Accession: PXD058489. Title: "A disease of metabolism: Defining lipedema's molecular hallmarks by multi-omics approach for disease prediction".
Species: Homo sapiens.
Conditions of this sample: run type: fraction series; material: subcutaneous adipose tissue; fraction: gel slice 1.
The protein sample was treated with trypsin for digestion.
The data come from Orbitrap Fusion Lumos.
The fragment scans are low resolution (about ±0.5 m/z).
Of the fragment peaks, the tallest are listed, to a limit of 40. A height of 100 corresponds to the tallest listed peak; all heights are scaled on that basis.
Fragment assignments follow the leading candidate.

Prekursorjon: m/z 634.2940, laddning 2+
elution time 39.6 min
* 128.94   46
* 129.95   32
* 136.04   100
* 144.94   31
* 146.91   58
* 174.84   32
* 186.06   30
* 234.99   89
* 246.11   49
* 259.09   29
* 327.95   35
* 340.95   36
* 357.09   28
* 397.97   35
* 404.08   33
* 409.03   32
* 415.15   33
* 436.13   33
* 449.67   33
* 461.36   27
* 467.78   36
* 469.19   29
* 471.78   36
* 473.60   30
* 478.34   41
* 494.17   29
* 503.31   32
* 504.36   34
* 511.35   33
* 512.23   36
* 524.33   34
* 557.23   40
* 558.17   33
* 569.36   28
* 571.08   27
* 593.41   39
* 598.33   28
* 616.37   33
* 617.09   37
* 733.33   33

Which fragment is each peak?
146.91  y1+
234.99  a2+
246.11  y2+
357.09  y3-H2O+
494.17  y9-H2O++
503.31  y9++
504.36  y4+
733.33  y6+

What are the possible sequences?
DFSGKDNEEVK [0.99]

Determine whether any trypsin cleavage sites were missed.
Yes: after K5 (1 in all).